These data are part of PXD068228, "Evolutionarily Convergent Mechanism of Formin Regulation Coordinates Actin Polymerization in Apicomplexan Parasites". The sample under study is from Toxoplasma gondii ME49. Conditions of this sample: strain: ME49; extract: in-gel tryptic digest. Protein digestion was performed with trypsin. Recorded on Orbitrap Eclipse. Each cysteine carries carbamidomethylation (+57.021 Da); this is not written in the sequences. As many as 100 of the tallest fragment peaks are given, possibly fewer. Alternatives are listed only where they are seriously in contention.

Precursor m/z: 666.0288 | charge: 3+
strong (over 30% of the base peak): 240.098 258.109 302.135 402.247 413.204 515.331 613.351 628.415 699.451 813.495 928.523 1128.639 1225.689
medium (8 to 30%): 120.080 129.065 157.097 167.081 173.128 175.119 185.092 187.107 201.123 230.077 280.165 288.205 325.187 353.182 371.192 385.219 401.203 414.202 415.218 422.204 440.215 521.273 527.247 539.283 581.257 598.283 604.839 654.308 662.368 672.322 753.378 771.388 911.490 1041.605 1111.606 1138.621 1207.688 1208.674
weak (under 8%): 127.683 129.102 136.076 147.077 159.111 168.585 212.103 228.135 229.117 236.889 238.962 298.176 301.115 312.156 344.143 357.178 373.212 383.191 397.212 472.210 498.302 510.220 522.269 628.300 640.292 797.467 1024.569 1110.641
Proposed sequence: EQISVDVPSLDNAILNIR [0.99]
Modified residues: none
Elemental formula: C86H146N24O30
Explained intensity: 84%
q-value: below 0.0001
From protein: non-specific serine/threonine protein kinase (CDPK1, A0A125YH30)
Protein's organism: Toxoplasma gondii
Observed mass: 1995.065 Da
Peak annotations:
- 175.12: y1
- 288.21: y2
- 402.25: y3
- 515.33: y4
- 628.42: y5
- 699.45: y6
- 813.50: y7
- 928.52: y8
- 1041.61: y9
- 1128.64: y10
- 1225.69: y11
- 613.35: y11++
- 258.11: b2
- 371.19: b3
- 672.32: b6
- 771.39: b7
- 385.22: y3-NH3
- 498.30: y4-NH3
- 911.49: y8-NH3
- 1024.57: y9-NH3
- 1111.61: y10-NH3
- 1207.69: y11-H2O
- 1208.67: y11-NH3
- 604.84: y11-NH3++
- 240.10: b2-H2O
- 353.18: b3-H2O
- 440.22: b4-H2O
- 539.28: b5-H2O
- 654.31: b6-H2O
- 753.38: b7-H2O
- 157.10: internal PS-CO
- 159.11: internal SV-CO
- 167.08: internal PS-H2O
- 173.13: internal IS-CO
- 185.09: internal PS
- 187.11: internal SV
- 201.12: internal IS
- 228.14: internal LN
- 229.12: internal LD
- 230.08: internal DN
- 280.17: internal PSL-H2O
- 298.18: internal PSL
- 301.12: internal DNA
- 302.14: internal SVD
- 312.16: internal DVP
- 401.20: internal SVDV
- 413.20: internal PSLD
- 414.20: internal LDNA
- 415.22: internal ISVD
- 527.25: internal PSLDN
- 598.28: internal PSLDNA